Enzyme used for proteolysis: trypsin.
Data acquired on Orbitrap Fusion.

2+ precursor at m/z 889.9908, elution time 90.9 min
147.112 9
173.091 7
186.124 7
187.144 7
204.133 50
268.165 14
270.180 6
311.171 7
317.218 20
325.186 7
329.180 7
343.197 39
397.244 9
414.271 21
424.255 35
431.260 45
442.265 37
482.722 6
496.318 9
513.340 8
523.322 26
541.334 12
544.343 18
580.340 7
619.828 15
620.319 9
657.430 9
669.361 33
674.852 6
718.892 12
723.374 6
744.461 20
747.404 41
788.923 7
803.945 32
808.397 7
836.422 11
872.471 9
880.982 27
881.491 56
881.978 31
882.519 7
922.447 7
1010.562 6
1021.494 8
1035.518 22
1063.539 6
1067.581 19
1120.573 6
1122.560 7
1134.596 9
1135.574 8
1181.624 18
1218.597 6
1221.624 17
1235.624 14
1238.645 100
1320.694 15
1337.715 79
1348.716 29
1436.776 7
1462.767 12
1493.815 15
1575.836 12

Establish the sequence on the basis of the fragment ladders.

The precursor, m/z 889.9908 with charge state 2+, has neutral mass 1777.967 Da.

In the y series, reading runs from the C-terminus and begins at water plus a proton (19.018):
y1 147.112: +128.094 = K
y2 204.133: +57.021 = G
y3 317.218: +113.085 = L/I
y4 431.260: +114.042 = N
y5 544.343: +113.083 = L/I
y6 657.430: +113.087 = L/I
y7 744.461: +87.031 = S
y9 1010.562: +266.101 = a gap that could be E + H
y10 1067.581: +57.019 = G
y11 1181.624: +114.043 = N
y12 1238.645: +57.021 = G
y13 1337.715: +99.070 = V
y14 1436.776: +99.061 = V
y15 1493.815: +57.039 = G
Going from the last y ion to the whole peptide (MH+): 285.16 = a gap that could be E + R, or V + W

Here is the b series, read from the N-terminus and starting from a proton (1.007):
b2 173.091: +172.084 = a gap that could be A + T
b4 343.197: +170.106 = a gap that could be A + V, or G + L/I
b5 442.265: +99.068 = V
b6 541.334: +99.069 = V
b? 1035.518: +494.184 = an unassigned stretch
b? 1122.560: +87.042 = S
b? 1348.716: +226.156 = a gap consistent with L/I + L/I
b? 1462.767: +114.051 = N
b? 1575.836: +113.069 = L/I
From the end of the b ladder to the whole peptide (MH+, less water): 185.13 = a gap that could be G + K

Joining the ladders at b 173.091 and y 1493.815: 113.08 = L/I

That gives [172.084 Da]LGVVGNG[266.101 Da]SLLNLGK; these steps do not settle the rest. Read L as L or I.

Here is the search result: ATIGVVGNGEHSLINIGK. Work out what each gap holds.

172.084: AT, 172.085 by calculation
266.101: EH, 266.102 by calculation
The whole peptide comes to 1777.969 Da, against 1777.967 measured.

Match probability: 0.99
Ions assigned: 147.112 [y1], 173.091 [b2], 186.124 [y2-H2O], 204.133 [y2], 268.165 [b3-H2O], 270.180 [int(IGV)], 317.218 [y3], 325.186 [b4-H2O], 343.197 [b4], 414.271 [a5], 424.255 [b5-H2O], 431.260 [y4], 442.265 [b5], 513.340 [a6], 523.322 [b6-H2O], 541.334 [b6], 544.343 [y5], 580.340 [b7-H2O], 619.828 [y12^2], 657.430 [y6], 669.361 [y13^2], 718.892 [y14^2], 723.374 [b15-NH3^2], 744.461 [y7], 747.404 [y15^2], 803.945 [y16^2], 880.982 [precursor-H2O^2], 881.491 [precursor-H2O^2 isotope], 1010.562 [y9], 1035.518 [b11], 1067.581 [y10], 1122.560 [b12], 1181.624 [y11], 1218.597 [b13-NH3], 1221.624 [y12-NH3], 1235.624 [b13], 1238.645 [y12], 1320.694 [y13-NH3], 1337.715 [y13], 1348.716 [b14], 1436.776 [y14], 1462.767 [b15], 1493.815 [y15], 1575.836 [b16]